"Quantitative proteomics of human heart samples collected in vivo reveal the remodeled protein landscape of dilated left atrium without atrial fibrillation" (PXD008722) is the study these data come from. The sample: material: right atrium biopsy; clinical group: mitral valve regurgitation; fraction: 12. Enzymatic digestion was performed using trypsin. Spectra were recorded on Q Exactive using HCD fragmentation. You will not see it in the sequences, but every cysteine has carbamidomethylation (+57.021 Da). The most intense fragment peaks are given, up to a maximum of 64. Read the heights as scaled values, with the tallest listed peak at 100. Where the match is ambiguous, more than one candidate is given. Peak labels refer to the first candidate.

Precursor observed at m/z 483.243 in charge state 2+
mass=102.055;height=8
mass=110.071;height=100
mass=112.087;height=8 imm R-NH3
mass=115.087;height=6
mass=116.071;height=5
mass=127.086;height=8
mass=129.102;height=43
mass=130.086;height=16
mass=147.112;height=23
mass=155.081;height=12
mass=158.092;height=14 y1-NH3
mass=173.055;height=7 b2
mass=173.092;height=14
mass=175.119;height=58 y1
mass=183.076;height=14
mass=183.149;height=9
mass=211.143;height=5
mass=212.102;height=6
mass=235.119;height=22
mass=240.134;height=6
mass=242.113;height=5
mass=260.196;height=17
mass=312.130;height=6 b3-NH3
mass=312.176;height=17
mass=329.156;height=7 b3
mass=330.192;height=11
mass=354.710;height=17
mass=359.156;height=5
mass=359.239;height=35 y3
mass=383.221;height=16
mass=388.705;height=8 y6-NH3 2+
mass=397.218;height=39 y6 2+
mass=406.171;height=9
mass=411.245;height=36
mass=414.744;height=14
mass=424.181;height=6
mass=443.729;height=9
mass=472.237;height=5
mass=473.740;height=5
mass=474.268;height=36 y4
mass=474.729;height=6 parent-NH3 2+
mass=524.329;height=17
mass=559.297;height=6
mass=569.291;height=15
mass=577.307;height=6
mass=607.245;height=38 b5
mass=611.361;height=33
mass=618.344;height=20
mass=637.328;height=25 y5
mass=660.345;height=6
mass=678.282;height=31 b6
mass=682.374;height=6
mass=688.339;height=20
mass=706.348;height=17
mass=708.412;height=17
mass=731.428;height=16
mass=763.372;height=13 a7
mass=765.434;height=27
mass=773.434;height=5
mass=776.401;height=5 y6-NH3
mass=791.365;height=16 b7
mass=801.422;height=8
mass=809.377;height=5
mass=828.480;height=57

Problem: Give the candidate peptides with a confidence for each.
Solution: GDRYDALR
Estimated probability: 0.99
Further peaks fit a co-eluting peptide: HPLTQELK (2+, m/z 483.27): y1 at 147.112 | b2 at 235.119 | y2 at 260.196 | b5 at 577.307 | y5 at 618.344 | b6 at 706.348 | y6 at 731.428 | y7 at 828.480